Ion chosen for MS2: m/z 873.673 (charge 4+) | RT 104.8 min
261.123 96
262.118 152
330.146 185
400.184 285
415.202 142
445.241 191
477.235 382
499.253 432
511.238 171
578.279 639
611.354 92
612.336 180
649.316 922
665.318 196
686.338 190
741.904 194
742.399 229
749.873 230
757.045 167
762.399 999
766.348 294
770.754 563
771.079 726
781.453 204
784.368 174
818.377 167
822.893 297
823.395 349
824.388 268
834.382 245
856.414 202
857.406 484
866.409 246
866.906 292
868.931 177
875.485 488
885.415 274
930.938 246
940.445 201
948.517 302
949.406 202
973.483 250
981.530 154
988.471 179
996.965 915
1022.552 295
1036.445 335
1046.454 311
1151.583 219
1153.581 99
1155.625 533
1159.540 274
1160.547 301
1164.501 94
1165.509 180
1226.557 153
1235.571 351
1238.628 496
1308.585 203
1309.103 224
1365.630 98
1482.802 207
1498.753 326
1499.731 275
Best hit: PSHLVDAHTAEVNC[Carbamidomethyl]LSFNPYSEFILATGSADK picked at isotope +1 (90%)
Chemical formula: C154H232N40O51S | Intensity explained: 49% | Cleavages seen: 13 of 31 | Species: Homo sapiens | Observed mass: 3490.663 Da (M+1 peak)
Peaks accounted for: internal PY = 261.12, internal FN = 262.12, y_5 = 477.24, b_14 3+ = 511.24, y_6 = 578.28, y_7 = 649.32, b_13 2+ = 686.34, y_14 2+ = 749.87, y_8 = 762.40, b_14 2+ = 766.35, b_15 2+ = 822.89, b_15 2+ isotope = 823.40, b_16-H2O 2+ = 857.41, b_16 2+ = 866.41, b_16 2+ isotope = 866.91, y_9 = 875.49, b_17-H2O 2+ = 930.94, b_18 2+ = 996.97, y_10 = 1022.55, y_11 = 1151.58, b_22-NH3 2+ = 1226.56, y_12 = 1238.63, b_23 2+ = 1308.59, y_24-NH3 2+ = 1309.10, y_14 = 1498.75

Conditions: Origin (species): Homo sapiens. Sample conditions: strain: U2OS; treatment: hydroxyurea; time: 24 h; extract: His10-SUMO-2 conjugate purification (denaturing). Proteins were cut into peptides with trypsin. The data were collected using HCD fragmentation.